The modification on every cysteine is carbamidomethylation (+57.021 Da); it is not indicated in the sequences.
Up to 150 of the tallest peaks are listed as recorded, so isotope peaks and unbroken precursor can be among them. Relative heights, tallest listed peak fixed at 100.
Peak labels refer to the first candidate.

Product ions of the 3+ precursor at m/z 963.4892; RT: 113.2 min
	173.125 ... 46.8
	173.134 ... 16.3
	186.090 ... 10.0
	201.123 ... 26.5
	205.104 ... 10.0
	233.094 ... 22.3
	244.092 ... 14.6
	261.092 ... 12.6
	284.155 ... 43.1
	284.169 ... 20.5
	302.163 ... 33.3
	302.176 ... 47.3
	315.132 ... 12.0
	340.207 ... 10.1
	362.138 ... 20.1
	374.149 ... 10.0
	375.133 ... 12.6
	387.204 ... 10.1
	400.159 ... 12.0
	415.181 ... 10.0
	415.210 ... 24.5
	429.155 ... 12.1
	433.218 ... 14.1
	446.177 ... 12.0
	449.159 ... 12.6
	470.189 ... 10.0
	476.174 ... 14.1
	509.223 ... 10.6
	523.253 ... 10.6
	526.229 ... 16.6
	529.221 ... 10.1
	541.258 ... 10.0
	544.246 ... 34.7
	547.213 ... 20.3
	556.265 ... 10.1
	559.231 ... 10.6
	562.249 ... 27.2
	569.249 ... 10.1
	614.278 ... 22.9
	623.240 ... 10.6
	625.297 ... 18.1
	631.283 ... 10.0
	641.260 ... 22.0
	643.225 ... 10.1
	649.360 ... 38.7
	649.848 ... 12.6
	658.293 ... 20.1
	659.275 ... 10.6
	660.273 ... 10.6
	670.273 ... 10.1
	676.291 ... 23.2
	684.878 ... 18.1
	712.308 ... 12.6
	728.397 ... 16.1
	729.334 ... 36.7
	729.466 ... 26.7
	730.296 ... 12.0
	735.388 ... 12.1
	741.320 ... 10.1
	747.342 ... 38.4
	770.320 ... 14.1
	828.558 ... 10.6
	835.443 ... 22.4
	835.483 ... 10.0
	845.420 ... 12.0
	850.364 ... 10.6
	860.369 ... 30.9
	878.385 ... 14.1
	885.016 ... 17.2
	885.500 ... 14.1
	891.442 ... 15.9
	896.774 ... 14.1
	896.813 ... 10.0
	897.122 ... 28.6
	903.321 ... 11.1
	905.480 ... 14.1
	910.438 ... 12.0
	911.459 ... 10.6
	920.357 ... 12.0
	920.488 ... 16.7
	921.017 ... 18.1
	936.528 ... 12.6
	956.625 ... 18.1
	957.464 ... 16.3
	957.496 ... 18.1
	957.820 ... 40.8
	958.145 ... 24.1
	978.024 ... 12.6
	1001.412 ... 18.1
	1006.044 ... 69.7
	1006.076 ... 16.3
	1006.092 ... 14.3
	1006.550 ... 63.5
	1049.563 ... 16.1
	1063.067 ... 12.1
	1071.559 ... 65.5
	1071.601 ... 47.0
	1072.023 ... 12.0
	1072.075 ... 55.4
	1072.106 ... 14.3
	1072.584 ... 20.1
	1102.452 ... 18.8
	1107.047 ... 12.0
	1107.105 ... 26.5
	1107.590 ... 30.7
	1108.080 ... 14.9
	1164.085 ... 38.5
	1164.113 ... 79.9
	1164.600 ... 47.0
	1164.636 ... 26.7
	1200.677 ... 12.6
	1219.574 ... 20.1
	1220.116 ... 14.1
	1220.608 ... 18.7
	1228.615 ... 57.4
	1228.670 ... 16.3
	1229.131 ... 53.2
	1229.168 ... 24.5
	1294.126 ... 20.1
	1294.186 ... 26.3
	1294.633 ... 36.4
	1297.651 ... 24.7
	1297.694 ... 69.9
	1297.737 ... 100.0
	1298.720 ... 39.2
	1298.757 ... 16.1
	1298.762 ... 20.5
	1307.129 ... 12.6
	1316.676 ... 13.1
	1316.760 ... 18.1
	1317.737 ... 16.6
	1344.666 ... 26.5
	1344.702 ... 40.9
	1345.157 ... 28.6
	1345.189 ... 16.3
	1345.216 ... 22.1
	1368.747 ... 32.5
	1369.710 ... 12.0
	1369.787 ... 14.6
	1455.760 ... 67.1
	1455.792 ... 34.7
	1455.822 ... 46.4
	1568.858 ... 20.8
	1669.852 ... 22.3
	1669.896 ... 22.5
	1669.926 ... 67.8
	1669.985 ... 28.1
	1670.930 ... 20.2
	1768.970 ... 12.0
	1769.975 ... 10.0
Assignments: y(22)^2 at 1164.113; y(11) at 1297.694; y(19)^2 at 1006.044; y(15) at 1669.926; y(20)^2 at 1071.559; y(19)^2 isotope at 1006.550; y(23)^2 at 1228.615; b(3) at 302.176; y(9) at 1071.601; a(2) at 173.125; b(3)-18 at 284.155; prec-17^3 at 957.820; y(11)^2 at 649.360; b(7) at 747.342; b(7)-18 at 729.334; y(24)^2 isotope at 1294.633; y(13) at 1455.792; b(5)-18 at 544.246; y(12) at 1368.747; b(8)-18 at 860.369; y(25)^2 isotope at 1345.157; b(5) at 562.249; y(6) at 729.466; b(2) at 201.123; y(21)^2 at 1107.105; y(25)^2 at 1344.666; b(6) at 676.291; y(15)^2 at 835.443; internal-TM at 233.094; y(14) at 1568.858; y(15) isotope at 1670.930; internal-TME at 362.138; b(6)-18 at 658.293; y(24)^2 at 1294.126; b(11)-18 at 1102.452; y(23)-17^2 isotope at 1220.608; y(12)^2 at 684.878; prec-18^3 at 957.496; y(13)^2 at 728.397; internal-EN at 244.092; b(4) at 433.218; b(8) at 878.385; y(23)-17^2 at 1220.116; internal-MEN at 375.133; y(10) at 1200.677; internal-ME at 261.092; y(20)-17^2 at 1063.067; internal-ENA at 315.132; b(7)-17 at 730.296; y(16) at 1768.970; b(6)-17 at 659.275; internal-NAMG at 374.149; internal-PEDQ at 470.189; y(16) isotope at 1769.975
Best match: SITMENAMGNAVTLSAPEDQVNNLLKK (confidence 99%)
Modified residues: none
Molecular formula: C121H206N34O43S2
Calculated mass: 2887.4419 Da
Mass error: +1.3 ppm
Matched intensity: 46%
Backbone bonds with an ion: 16 of 26
Protein match: Charged multivesicular body protein 1 (D915_004595, A0A4E0RBD7)
Location: 134-160
Taxon: Fasciola hepatica
Precursor neutral mass: 2887.446 Da

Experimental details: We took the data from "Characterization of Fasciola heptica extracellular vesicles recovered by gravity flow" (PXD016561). Species sampled: Fasciola hepatica. Conditions of this sample: material: extracellular vesicles from excretory-secretory products; time: adult stage, 5 h culture; extract: gravity flow dialysis isolation. Proteins were subjected to digestion with trypsin.